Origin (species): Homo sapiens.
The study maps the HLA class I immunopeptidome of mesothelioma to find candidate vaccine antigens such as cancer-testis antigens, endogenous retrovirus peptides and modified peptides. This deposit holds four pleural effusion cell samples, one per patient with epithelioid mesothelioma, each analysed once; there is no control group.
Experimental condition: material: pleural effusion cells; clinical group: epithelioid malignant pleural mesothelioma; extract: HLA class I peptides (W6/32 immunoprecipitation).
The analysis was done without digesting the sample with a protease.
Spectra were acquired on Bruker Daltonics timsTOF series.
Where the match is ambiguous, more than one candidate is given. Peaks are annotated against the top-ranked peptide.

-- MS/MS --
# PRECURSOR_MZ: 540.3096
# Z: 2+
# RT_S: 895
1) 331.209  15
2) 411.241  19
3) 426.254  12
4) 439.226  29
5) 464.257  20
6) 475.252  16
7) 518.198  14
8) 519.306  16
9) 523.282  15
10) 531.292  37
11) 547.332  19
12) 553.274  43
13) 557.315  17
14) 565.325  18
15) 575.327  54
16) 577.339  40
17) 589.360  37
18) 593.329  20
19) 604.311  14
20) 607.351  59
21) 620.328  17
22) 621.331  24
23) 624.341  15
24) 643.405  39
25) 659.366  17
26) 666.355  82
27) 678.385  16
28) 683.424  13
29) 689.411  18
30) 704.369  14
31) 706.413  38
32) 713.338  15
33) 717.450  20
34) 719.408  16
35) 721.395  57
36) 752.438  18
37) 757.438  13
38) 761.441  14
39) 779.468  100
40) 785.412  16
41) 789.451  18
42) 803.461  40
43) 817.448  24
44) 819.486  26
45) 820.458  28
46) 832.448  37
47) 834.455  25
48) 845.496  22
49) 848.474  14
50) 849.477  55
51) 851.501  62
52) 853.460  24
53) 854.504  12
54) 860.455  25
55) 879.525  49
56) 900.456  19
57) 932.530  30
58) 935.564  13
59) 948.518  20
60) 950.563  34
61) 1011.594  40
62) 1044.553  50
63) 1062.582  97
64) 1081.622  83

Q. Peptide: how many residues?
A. Peptide length = 9 residues.

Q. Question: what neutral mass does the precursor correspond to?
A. 1078.605 Da, which is the difference m/z − 1.00728 multiplied by 2.

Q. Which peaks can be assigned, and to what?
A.
426.25  y7++
575.33  b5-H2O
593.33  b5
624.34  y5
706.41  b6
752.44  y6
820.46  b7
851.50  y7
948.52  b8
950.56  y8

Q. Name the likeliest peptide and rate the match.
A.
1. EVVKHLNQI (99%)

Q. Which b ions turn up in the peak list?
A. b5, b6, b7 and b8.

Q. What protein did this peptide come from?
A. Retinoblastoma-like protein 2 (RBL2, Q08999), residues 581 to 589.

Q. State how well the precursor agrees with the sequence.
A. Referenced to the computed m/z of 540.3140, the error is -8.2 ppm.

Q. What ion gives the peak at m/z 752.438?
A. The identity of the m/z 752.438 peak is y6: the last 6 residues (KHLNQI), charge 1+.